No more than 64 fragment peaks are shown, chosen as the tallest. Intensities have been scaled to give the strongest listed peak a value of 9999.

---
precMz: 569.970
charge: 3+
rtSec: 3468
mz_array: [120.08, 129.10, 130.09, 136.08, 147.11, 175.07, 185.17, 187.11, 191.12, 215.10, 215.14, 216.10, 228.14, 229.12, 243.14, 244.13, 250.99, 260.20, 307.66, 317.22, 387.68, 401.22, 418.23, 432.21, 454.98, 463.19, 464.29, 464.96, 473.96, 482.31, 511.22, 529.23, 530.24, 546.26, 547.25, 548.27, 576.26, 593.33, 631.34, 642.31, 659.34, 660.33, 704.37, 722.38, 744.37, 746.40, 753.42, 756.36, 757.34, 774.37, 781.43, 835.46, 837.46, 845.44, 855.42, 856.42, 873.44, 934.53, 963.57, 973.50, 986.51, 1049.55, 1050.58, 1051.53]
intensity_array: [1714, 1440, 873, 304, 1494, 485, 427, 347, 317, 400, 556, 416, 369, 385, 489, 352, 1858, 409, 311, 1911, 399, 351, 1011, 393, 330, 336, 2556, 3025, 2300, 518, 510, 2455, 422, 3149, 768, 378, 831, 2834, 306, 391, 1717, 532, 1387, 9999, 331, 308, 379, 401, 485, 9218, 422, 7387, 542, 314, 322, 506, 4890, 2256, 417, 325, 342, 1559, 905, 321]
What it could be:
1. KDSTNLDVLEEFGIK (very strong)
Mods: none | Calculated mass: 1706.8727 Da | Explained intensity: 79% | Bonds covered: 12 of 14 | Order not fixed by the main ion series: K1-D2, S3-T4
Assigned peaks: 120.08 (Imm-F); 129.10 (y1-H2O); 130.09 (y1-NH3); 147.11 (y1); 187.11 (internal-DV-CO); 215.10 (internal-DV); 215.14 (internal-LE-CO); 216.10 (internal-TN); 228.14 (internal-NL); 229.12 (internal-LD); 243.14 (internal-LE); 244.13 (b2); 260.20 (y2); 317.22 (y3); 387.68 (b7++); 418.23 (y7++); 432.21 (b4); 463.19 (internal-EEFG); 464.29 (y4); 529.23 (b5-NH3); 546.26 (b5); 593.33 (y5); 631.34 (a6); 642.31 (b6-NH3); 659.34 (b6); 704.37 (y6-H2O); 722.38 (y6); 756.36 (b7-H2O); 757.34 (b7-NH3); 774.37 (b7); 835.46 (y7); 845.44 (a8); 855.42 (b8-H2O); 856.42 (b8-NH3); 873.44 (b8); 934.53 (y8); 986.51 (b9); 1049.55 (y9)

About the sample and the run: The material is from Homo sapiens. Spectra were acquired by HCD fragmentation.